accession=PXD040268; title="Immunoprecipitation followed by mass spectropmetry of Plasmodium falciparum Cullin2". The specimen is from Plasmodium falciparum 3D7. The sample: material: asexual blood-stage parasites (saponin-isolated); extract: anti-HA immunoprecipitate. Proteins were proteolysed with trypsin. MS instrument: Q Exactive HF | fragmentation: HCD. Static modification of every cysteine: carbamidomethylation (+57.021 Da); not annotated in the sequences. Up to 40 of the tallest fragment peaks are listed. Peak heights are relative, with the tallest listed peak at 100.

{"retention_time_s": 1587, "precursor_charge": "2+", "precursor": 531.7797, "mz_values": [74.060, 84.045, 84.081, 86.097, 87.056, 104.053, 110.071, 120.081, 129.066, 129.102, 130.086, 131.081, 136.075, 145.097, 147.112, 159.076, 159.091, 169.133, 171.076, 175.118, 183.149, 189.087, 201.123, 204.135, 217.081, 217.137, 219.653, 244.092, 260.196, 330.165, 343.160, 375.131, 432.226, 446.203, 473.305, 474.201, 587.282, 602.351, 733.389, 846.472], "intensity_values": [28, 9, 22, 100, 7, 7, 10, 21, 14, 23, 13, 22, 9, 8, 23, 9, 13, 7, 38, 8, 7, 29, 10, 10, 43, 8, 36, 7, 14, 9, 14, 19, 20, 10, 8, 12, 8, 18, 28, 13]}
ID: TDLMENVIK
Probability correct: 0.99
Other candidates: nothing close
Calculated mass: 1061.5427 Da
Matched intensity: 62%
Bonds covered: 6 of 8
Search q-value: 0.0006
Protein: S-adenosylmethionine synthase (PF3D7_0922200, Q7K6A4)
Residues: 216-224
Taxon: Plasmodium falciparum
Order not fixed by the main ion series: T1-D2, N6-V7
Interpreted peaks:
y1 147.112
y2 260.196
y4 473.305
y5 602.351
y6 733.389
y7 846.472
b2 217.081
b3 330.165
y1-H2O 129.102
y1-NH3 130.086
a1 74.060
a2 189.087
int. EN 244.092
int. ENV 343.160
int. MEN 375.131
int. MENV 474.201
imm. E-H2O 84.045
imm. K-NH3 84.081
imm. L/I 86.097
imm. N 87.056
imm. M 104.053